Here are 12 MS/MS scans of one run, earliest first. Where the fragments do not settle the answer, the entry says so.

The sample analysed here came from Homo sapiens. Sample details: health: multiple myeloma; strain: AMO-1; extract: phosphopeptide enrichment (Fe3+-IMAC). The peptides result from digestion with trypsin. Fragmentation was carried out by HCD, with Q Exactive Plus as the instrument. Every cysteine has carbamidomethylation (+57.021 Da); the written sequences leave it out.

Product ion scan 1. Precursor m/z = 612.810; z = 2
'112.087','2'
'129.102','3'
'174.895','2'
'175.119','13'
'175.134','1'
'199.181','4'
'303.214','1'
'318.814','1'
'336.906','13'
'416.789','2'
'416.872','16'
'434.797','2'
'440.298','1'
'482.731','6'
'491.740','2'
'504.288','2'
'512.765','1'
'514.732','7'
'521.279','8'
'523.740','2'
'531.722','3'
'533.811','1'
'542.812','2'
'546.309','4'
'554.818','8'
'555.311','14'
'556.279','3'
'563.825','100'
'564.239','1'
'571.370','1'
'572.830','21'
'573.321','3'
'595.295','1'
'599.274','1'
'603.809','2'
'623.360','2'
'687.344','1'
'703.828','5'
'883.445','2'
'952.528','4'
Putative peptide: LLGRNS[Phospho]NSKR
Match confidence: high, 85%
Annotated peaks: 112.087 (R-NH3 immonium), 175.119 (y1), 199.181 (a2), 303.214 (y2), 440.298 (b4), 504.288 (y4), 563.825 (precursor-H3PO4(2+)), 603.809 (precursor-H2O(2+)), 623.360 (b6-H3PO4), 952.528 (b9-H3PO4)

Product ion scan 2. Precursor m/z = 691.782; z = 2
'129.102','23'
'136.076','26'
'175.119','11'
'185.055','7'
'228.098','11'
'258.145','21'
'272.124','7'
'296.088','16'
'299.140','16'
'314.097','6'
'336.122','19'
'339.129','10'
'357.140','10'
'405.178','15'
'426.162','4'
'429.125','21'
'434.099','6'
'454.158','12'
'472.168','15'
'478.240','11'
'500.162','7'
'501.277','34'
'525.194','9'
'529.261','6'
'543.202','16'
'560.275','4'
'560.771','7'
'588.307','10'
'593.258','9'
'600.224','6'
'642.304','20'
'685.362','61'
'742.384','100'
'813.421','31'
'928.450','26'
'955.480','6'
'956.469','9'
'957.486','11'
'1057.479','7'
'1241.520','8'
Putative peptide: AS[Phospho]SEDAGPSPQTR
Match confidence: low, 60%
Runners-up: ASS[Phospho]EDAGPSPQTR [low, 40%]
Annotated peaks under the best match: 175.119 (y1), 228.098 (b3-H3PO4), 357.140 (b4-H3PO4), 472.168 (b5-H3PO4), 501.277 (y4), 543.202 (b6-H3PO4), 588.307 (y5), 600.224 (b7-H3PO4), 685.362 (y6), 742.384 (y7), 813.421 (y8), 928.450 (y9)

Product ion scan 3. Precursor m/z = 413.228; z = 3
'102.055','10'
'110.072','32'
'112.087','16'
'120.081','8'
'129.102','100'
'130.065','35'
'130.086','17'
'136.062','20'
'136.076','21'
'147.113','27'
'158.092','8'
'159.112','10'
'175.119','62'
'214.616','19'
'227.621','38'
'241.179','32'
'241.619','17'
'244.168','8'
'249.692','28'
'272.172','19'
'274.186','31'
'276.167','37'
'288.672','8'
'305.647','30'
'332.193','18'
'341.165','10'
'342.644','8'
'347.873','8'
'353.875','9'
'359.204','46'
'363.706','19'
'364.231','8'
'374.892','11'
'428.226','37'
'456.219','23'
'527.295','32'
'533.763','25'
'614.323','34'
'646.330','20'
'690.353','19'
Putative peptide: KKLGVSVS[Phospho]PSR
Match confidence: very high, 98%
Annotated peaks: 112.087 (R-NH3 immonium), 129.102 (b2(2+)), 158.092 (y1-NH3), 175.119 (y1), 214.616 (y4-H3PO4(2+)), 359.204 (y3), 428.226 (y4-H3PO4), 527.295 (y5-H3PO4), 614.323 (y6-H3PO4)

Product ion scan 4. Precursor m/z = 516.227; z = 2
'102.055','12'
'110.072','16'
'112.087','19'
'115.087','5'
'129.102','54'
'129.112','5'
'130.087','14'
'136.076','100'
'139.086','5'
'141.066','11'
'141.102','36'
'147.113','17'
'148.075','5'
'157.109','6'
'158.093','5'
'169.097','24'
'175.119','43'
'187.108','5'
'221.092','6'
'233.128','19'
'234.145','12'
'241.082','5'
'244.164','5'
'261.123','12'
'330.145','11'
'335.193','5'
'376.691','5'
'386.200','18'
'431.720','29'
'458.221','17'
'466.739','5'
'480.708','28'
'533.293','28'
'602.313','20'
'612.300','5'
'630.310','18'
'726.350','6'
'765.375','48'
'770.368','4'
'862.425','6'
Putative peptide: APYS[Phospho]PTTSK
Match confidence: very high, 99%
Annotated peaks: 129.102 (y1-H2O), 130.087 (y1-NH3), 136.076 (Y immonium), 141.102 (a2), 147.113 (y1), 169.097 (b2), 233.128 (int. PY-CO), 234.145 (y2), 261.123 (int. PY), 335.193 (y3), 431.720 (y8-H3PO4(2+)), 480.708 (y8(2+)), 533.293 (y5), 602.313 (y6-H3PO4), 765.375 (y7-H3PO4), 862.425 (y8-H3PO4)

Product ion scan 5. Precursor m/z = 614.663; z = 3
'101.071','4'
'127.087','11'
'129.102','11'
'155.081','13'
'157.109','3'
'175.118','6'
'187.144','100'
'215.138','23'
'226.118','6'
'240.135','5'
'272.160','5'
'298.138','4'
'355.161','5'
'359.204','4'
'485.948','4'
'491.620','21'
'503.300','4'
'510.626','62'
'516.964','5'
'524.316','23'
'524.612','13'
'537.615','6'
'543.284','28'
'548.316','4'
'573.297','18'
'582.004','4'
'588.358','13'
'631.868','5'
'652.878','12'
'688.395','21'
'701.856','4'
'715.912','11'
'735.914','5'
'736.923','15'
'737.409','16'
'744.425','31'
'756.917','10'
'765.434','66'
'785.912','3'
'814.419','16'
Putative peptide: TLGPAEKPPLRRS[Phospho]PSR
Match confidence: high, 95%
Runners-up: TLGPAEKPPLRRSPS[Phospho]R [very low, 5%]
Annotated peaks under the best match: 127.087 (int. GP-CO), 155.081 (int. GP), 157.109 (y1-H2O), 175.118 (y1), 187.144 (a2), 215.138 (b2), 226.118 (int. GPA), 272.160 (b3), 298.138 (int. PAE), 355.161 (int. GPAE), 359.204 (y3), 524.316 (y9-H3PO4(2+)), 543.284 (y14(3+)), 573.297 (y9(2+)), 582.004 (precursor-H3PO4(3+)), 588.358 (y10-H3PO4(2+)), 652.878 (y11-H3PO4(2+)), 688.395 (y12-H3PO4(2+)), 736.923 (y13-H3PO4(2+)), 765.434 (y14-H3PO4(2+)), 785.912 (y13(2+)), 814.419 (y14(2+))

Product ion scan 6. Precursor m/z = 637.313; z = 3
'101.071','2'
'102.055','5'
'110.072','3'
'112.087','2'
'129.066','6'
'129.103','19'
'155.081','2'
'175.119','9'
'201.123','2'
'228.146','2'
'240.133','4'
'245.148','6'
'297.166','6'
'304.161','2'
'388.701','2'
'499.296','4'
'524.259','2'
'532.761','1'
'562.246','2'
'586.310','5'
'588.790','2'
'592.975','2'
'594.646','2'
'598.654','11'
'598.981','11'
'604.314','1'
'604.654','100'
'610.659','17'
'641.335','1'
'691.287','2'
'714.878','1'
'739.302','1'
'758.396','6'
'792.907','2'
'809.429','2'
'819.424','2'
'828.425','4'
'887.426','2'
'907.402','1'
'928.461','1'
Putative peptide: RAS[Phospho]SASVPAVGASAEGTRR
Match confidence: high, 95%
Annotated peaks: 101.071 (int. GA-CO), 102.055 (E immonium), 112.087 (R-NH3 immonium), 129.066 (int. GA), 175.119 (y1), 228.146 (b2), 245.148 (y4(2+)), 297.166 (b3-H3PO4), 388.701 (y7(2+)), 586.310 (y12(2+)), 604.654 (precursor-H3PO4(3+)), 641.335 (b7-H3PO4), 714.878 (y15(2+)), 739.302 (b7), 758.396 (y16(2+)), 792.907 (y17-H3PO4(2+)), 809.429 (b9-H3PO4), 819.424 (b18-H3PO4(2+)), 828.425 (y18-H3PO4(2+)), 887.426 (y9-NH3), 907.402 (b9)

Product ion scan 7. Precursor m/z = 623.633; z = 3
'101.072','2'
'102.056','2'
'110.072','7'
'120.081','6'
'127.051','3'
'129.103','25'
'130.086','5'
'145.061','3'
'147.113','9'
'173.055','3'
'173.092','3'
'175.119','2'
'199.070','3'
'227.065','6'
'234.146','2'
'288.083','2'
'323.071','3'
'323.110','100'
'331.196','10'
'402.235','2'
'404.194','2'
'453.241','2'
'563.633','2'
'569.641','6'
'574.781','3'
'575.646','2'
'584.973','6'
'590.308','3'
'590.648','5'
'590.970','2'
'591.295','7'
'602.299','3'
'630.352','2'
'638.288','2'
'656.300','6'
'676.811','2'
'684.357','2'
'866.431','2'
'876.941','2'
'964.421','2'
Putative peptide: ETERAS[Phospho]PIKM[Oxidation]DLAPSK
Match confidence: high, 85%
Runners-up: ET[Phospho]ERASPIKM[Oxidation]DLAPSK [very low, 5%]
Annotated peaks under the best match: 102.056 (a1), 129.103 (y1-H2O), 130.086 (y1-NH3), 147.113 (y1), 234.146 (y2), 331.196 (y3), 402.235 (y4), 453.241 (y8(2+)), 590.970 (precursor-H3PO4(3+)), 602.299 (precursor-CH4SO(3+)), 630.352 (y6), 656.300 (b6-H3PO4), 866.431 (b8-H3PO4), 964.421 (b8)

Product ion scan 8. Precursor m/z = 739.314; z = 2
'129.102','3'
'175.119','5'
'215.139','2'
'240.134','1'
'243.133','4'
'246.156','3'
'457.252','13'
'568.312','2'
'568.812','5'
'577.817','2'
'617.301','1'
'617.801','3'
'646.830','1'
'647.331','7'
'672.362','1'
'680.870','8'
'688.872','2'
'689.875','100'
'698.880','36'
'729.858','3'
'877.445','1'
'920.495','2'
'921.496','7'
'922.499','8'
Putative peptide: EKGS[Phospho]FSDTGLGDGK
Match confidence: very low, 35%
Runners-up: EKGSFS[Phospho]DTGLGDGK [very low, 25%]
Annotated peaks under the best match: 129.102 (y1-H2O), 240.134 (b2-H2O), 647.331 (y7)

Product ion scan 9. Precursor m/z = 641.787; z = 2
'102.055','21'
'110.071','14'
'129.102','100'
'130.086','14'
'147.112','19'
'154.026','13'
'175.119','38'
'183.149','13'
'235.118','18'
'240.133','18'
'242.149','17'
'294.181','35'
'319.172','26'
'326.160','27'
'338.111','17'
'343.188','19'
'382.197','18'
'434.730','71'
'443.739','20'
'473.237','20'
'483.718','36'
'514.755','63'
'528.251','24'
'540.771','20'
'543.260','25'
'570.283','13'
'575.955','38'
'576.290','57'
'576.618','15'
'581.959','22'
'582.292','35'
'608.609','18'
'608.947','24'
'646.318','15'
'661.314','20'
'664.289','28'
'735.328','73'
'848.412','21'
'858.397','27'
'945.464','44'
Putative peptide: VGT[Phospho]PLATEDSGR
Match confidence: very high, 99%
Annotated peaks: 102.055 (E immonium), 129.102 (a2), 175.119 (y1), 240.133 (b3-H3PO4), 319.172 (y3), 338.111 (b3), 473.237 (y9(2+)), 514.755 (y10-H3PO4(2+)), 543.260 (y11-H3PO4(2+)), 664.289 (y6), 735.328 (y7), 848.412 (y8), 945.464 (y9)

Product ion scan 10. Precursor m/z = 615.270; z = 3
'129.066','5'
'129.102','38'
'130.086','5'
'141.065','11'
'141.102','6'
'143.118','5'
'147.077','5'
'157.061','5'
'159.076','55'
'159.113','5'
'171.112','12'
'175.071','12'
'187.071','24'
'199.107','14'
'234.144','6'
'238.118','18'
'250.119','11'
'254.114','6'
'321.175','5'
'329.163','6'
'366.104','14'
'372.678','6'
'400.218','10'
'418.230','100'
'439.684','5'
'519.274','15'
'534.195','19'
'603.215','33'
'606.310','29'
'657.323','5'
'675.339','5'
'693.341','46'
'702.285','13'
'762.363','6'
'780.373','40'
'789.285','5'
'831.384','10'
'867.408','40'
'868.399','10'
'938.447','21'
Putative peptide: DAPTS[Phospho]PASVASSSSTPSSK
Match confidence: moderate, 80%
Runners-up: DAPT[Phospho]SPASVASSSSTPSSK [very low, 10%]; DAPTSPAS[Phospho]VASSSSTPSSK [very low, 10%]
Annotated peaks under the best match: 129.102 (y1-H2O), 130.086 (y1-NH3), 143.118 (int. VA-CO), 147.077 (int. SS-CO), 157.061 (int. SS-H2O), 159.076 (a2), 171.112 (int. VA), 175.071 (int. SS), 187.071 (b2), 199.107 (int. PT), 234.144 (y2), 321.175 (y3), 366.104 (int. PTS[Phospho]), 400.218 (y4-H2O), 418.230 (y4), 519.274 (y5), 534.195 (int. PTS[Phospho]PA), 606.310 (y6), 675.339 (y7-H2O), 693.341 (y7), 762.363 (y8-H2O), 780.373 (y8), 789.285 (b8-H2O), 867.408 (y9), 938.447 (y10)

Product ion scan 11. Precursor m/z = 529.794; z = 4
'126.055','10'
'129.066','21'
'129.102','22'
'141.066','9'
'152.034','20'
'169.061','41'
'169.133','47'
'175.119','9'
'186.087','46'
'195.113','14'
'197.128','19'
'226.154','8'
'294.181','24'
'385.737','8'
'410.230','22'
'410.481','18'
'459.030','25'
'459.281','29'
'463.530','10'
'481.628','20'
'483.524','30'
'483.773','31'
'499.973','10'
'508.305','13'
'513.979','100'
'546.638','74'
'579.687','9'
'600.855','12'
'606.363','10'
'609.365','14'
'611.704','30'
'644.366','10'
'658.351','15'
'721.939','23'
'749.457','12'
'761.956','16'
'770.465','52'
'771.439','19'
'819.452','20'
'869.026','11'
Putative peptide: GQPPVPPKPS[Phospho]IRPRPGSLR
Match confidence: low, 50%
Runners-up: GQPPVPPKPSIRPRPGS[Phospho]LR [low, 40%]
Annotated peaks under the best match: 169.061 (b2-NH3), 175.119 (y1), 186.087 (b2), 294.181 (int. PPV), 483.524 (y17(4+)), 483.773 (y17(4+) M+1), 546.638 (y14(3+)), 609.365 (y11-H3PO4(2+)), 644.366 (y17(3+)), 658.351 (y11(2+)), 721.939 (y13-H3PO4(2+)), 770.465 (y14-H3PO4(2+)), 819.452 (y14(2+))

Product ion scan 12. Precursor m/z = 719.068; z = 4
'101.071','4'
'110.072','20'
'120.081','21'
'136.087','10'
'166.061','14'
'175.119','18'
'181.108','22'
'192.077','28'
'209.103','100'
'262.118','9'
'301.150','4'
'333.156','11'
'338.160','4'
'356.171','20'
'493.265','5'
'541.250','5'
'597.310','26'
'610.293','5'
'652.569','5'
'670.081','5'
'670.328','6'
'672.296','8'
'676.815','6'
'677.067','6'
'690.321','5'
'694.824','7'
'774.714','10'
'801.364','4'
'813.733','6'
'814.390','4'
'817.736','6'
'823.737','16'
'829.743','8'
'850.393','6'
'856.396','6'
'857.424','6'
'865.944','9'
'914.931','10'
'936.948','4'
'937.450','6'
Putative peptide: AHFNAMFQPSS[Phospho]PTRRPGFS[Phospho]PTSHR
Match confidence: low, 50%
Runners-up: AHFNAMFQPS[Phospho]SPTRRPGFS[Phospho]PTSHR [very low, 15%]; AHFNAMFQPS[Phospho]S[Phospho]PTRRPGFSPTSHR [very low, 10%]; AHFNAMFQPSSPT[Phospho]RRPGFS[Phospho]PTSHR [very low, 5%]
Annotated peaks under the best match: 101.071 (Q immonium), 110.072 (H immonium), 120.081 (F immonium), 175.119 (y1), 181.108 (a2), 209.103 (b2), 262.118 (int. FN), 333.156 (int. FNA), 338.160 (b3-H2O), 356.171 (b3), 541.250 (b5), 597.310 (y5), 672.296 (b6), 914.931 (y16-H3PO4(2+))